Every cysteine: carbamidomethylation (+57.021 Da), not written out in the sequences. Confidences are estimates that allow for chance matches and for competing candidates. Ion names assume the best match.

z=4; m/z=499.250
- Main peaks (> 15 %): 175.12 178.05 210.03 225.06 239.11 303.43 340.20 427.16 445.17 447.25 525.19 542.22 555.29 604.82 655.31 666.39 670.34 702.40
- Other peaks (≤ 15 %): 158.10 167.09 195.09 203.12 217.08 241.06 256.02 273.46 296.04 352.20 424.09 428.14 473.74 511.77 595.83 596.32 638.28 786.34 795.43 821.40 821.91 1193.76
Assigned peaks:
555.29  y9++
340.20  y5++
670.34  y11++
604.82  y10++
655.31  b6
542.22  b5
427.16  b4-H2O
175.12  y1
445.17  b4
525.19  b5-NH3
447.25  y7++
428.14  b4-NH3
511.77  y8++
786.34  b7
638.28  b6-NH3
217.08  internal SE
Interpretation: QSNDPLMVSEVDYGKRR (0.99)
Modified residues: none | Theoretical neutral mass: 1992.9687 Da | Matched intensity: 65% | Bonds covered: 9 of 16 | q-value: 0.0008 | Source protein: RNA helicase (Dvir\GJ15568, B4MB01) | Species: Drosophila virilis

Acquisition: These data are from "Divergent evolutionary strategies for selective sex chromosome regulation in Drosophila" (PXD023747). In terms of species, the sample is from Drosophila virilis. Conditions of this sample: treatment: FLAG pull-down of MSL2vir-FLAG; extract: anti-FLAG affinity purification, on-bead tryptic digest. The digest was prepared with trypsin. Spectra from Q Exactive HF, fragmentation method HCD.